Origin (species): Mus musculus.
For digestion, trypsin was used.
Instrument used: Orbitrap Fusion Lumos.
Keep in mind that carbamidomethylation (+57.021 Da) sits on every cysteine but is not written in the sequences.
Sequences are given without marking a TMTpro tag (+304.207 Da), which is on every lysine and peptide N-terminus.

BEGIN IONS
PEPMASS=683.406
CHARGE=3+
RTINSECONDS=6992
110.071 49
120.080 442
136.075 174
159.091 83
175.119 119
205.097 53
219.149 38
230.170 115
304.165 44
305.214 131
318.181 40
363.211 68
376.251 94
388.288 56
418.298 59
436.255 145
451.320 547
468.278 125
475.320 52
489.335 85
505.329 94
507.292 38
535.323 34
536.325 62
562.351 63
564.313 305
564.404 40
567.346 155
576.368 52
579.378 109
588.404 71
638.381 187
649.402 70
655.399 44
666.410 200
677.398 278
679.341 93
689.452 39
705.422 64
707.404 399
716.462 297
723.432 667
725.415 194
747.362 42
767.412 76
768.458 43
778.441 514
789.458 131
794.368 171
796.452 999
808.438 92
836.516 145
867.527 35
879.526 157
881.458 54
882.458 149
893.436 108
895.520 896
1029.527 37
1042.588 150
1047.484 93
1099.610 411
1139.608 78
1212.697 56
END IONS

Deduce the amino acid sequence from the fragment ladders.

Charge 3+ and m/z 683.406 put the neutral mass of the precursor at 2047.196 Da.

y ladder from the C-terminus, baseline water + proton = 19.018:
y1 451.320: +432.302 = K(+304.21)
y2 579.378: +128.058 = Q
y3 666.410: +87.032 = S
y4 723.432: +57.022 = G
y5 836.516: +113.084 = L/I
MH+ exceeds the last y ion by 1211.69, corresponding to a stretch that the mass alone does not identify

b series, read from the N-terminus, starting from a proton (1.007):
b1 468.278: +467.271 = Y with the terminal +304.21
b2 567.346: +99.068 = V
b3 638.381: +71.035 = A
b4 725.415: +87.034 = S
b5 796.452: +71.037 = A
b6 895.520: +99.068 = V
b7 1042.588: +147.068 = F
b8 1099.610: +57.022 = G
b9 1212.697: +113.087 = L/I

The spectrum matches YVASAVFGLIGSQK, whose calculated mass is 2047.196 Da. These steps cannot tell L from I.

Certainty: 99%
Identified fragments: 796.45 [b5], 895.52 [b6], 723.43 [y4], 451.32 [y1], 778.44 [b5-H2O], 120.08 [immonium F], 1099.61 [b8], 707.40 [b4-H2O], 677.40 [prec-H2O 3+], 666.41 [y3], 725.42 [b4], 638.38 [b3], 136.08 [immonium Y], 567.35 [b2], 1042.59 [b7], 836.52 [y5], 305.21 [tag ion], 468.28 [b1], 579.38 [y2], 705.42 [y4-H2O], 562.35 [y2-NH3], 1212.70 [b9], 205.10 [FG internal], 304.17 [VFG internal], 768.46 [a5], 318.18 [AVF internal], 867.53 [a6]